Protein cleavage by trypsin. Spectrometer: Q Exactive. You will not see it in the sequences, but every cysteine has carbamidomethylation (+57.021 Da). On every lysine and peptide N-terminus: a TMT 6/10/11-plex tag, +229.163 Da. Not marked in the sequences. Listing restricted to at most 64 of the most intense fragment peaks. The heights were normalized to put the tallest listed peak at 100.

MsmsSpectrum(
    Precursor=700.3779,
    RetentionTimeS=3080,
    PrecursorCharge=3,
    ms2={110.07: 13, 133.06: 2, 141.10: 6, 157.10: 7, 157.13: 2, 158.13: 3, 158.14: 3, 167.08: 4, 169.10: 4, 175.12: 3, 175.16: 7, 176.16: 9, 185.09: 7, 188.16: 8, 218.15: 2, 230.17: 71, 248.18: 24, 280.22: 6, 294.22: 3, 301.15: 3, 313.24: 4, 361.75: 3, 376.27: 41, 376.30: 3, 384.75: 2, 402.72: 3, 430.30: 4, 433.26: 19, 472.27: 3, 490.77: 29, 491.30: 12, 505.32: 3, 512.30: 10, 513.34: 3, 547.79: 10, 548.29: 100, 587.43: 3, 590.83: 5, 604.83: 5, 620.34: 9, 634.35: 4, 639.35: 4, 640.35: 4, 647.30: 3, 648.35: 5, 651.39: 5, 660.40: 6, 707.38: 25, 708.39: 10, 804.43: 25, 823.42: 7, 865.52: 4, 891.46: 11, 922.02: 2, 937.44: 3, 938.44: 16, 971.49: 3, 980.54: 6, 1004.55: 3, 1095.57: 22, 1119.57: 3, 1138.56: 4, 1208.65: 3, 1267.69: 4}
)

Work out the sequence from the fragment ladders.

The precursor is at m/z 700.3779, its charge is 3+, and its neutral mass is 2098.112 Da.

y-ion series, C-terminus onward, starting at 19.018 (water plus a proton):
y1 376.27: +357.25 = K(+229.16)
y2 491.30: +115.03 = D
y3 620.34: +129.04 = E
y4 707.38: +87.04 = S
y5 804.43: +97.05 = P
y6 891.46: +87.03 = S
y7 1004.55: +113.09 = L/I
y8 1119.57: +115.02 = D
Gap from the last y ion to MH+: 979.55 = an open gap

b-ion series, N-terminus onward, starting at 1.007 (a proton):
b1 587.43: +586.42 = K(+229.16) with the terminal +229.16
b3 865.52: +278.09 = a gap that may be D + Y, or F + M, or M + M(+15.99) (this step gives no order)
b4 980.54: +115.02 = D
b5 1095.57: +115.03 = D
b6 1208.65: +113.08 = L/I

The steps fix K[278.09 Da]DDLSPSEDK, where a mass stands for residues that they leave open. L stands for leucine or isoleucine, which have the same mass.

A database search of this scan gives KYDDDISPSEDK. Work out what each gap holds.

278.09 = YD (calculated 278.090)
Peptide mass: 2098.104 Da (calculated).

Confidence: very strong
Fragment annotation: int SP-CO at 157.10, int SP-H2O at 167.08, int SP at 185.09, tag ion at 230.17, b1++ at 294.22, y1 at 376.27, y5++ at 402.72, b3++ at 433.26, b4++ at 490.77, y2 at 491.30, b5++ at 548.29, b1 at 587.43, b6++ at 604.83, y3 at 620.34, b7-H2O++ at 639.35, b7++ at 648.35, y4 at 707.38, y5 at 804.43, b3 at 865.52, y6 at 891.46, b4 at 980.54, y7 at 1004.55, b5 at 1095.57, y8 at 1119.57, b6 at 1208.65